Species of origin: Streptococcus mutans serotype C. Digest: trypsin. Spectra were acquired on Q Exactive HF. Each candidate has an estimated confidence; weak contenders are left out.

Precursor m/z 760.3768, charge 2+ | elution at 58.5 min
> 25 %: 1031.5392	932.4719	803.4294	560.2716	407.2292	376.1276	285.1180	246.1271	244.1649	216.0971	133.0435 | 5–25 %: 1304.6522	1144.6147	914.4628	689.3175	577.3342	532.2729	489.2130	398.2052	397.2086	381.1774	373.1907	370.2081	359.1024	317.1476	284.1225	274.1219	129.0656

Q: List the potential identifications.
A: TNC[Carbamidomethyl]LVEPEGIYPK
Assignment confidence: near certain, 99%

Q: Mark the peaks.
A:
| m/z | ion |
|---|---|
| 133.0435 | imm. C(cam) |
| 216.0971 | b2 |
| 244.1649 | y2 |
| 246.1271 | internal-C[Carbamidomethyl]L-CO |
| 274.1219 | internal-C[Carbamidomethyl]L |
| 284.1225 | internal-PEG |
| 359.1024 | b3-NH3 |
| 373.1907 | internal-C[Carbamidomethyl]LV |
| 376.1276 | b3 |
| 397.2086 | internal-PEGI |
| 407.2292 | y3 |
| 489.2130 | b4 |
| 560.2716 | internal-PEGIY |
| 577.3342 | y5 |
| 803.4294 | y7 |
| 914.4628 | y8-H2O |
| 932.4719 | y8 |
| 1031.5392 | y9 |
| 1144.6147 | y10 |
| 1304.6522 | y11 |

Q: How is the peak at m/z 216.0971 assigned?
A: m/z 216.0971 is identified as b2, representing the first 2 residues (TN), charge 1+.

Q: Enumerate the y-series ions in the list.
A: y2, y3, y5, y7, y8, y9, y10 and y11.

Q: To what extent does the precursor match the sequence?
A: The theoretical value, m/z 760.3767, yields a relative error of +0.1 ppm.